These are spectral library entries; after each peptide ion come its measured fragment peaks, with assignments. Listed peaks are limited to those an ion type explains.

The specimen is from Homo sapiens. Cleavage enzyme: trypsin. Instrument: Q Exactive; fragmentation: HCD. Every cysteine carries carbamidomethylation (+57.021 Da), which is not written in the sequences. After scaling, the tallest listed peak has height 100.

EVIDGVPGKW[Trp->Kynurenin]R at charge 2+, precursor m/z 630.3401
> <647.360, 100> = y5
> <918.476, 41> = y8
> <201.123, 40> = a2
> <803.450, 34> = y7
> <229.118, 30> = b2
> <1031.561, 28> = y9
> <286.139, 14> = internal IDG
> <175.119, 12> = y1
> <324.185, 12> = y5++
> <211.107, 7> = b2-H2O
> <516.283, 5> = y9++
> <746.428, 5> = y6
> <496.239, 4> = b5-H2O
> <550.310, 4> = y4
> <514.250, 3> = b5
> <155.081, 3> = internal PG
> <621.330, 3> = parent-H2O++
> <127.086, 3> = internal PG-CO
> <439.220, 3> = b4-H2O
> <385.207, 3> = internal VIDG
> <102.055, 2> = a1
> <283.176, 2> = internal PGK
> <348.166, 2> = y2-NH3
> <365.192, 2> = y2
> <272.124, 2> = internal DGV
> <459.742, 2> = y8++
Estimated probability: 90%

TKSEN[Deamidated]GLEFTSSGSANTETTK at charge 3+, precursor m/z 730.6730
> <120.081, 100> = imm. F
> <908.426, 89> = y9
> <129.102, 70> = y1-H2O
> <995.460, 68> = y10
> <1082.492, 67> = y11
> <860.397, 57> = b8
> <693.339, 42> = y6
> <851.407, 41> = y8
> <764.376, 41> = y7
> <1007.465, 30> = b9
> <230.150, 25> = b2
> <349.207, 24> = y3
> <1183.541, 22> = y12
> <579.296, 22> = y5
> <102.055, 18> = imm. E
> <147.112, 17> = y1
> <1064.481, 15> = y11-H2O
> <842.386, 14> = b8-H2O
> <478.251, 13> = y4
> <977.451, 13> = y10-H2O
> <989.452, 12> = b9-H2O
> <249.123, 12> = internal FT
> <231.113, 12> = y4-NH3++
> <248.160, 11> = y2
> <1108.511, 10> = b10
> <1090.502, 10> = b10-H2O
> <890.419, 10> = y9-H2O
> <171.076, 10> = internal TS-H2O
> <221.128, 9> = internal FT-CO
> <130.086, 9> = y1-NH3
> <561.252, 9> = b5
> <713.343, 8> = b7-H2O
> <446.223, 7> = b4
> <212.139, 7> = b2-H2O
> <145.060, 7> = internal SG
> <415.182, 7> = internal EN[Deamidated]GL
> <489.231, 7> = y10-H2O++
> <189.087, 7> = internal TS
> <676.312, 7> = y6-NH3
> <721.325, 6> = y14-H2O++
> <1330.605, 6> = y13
> <243.133, 6> = internal LE
Estimated probability: 98%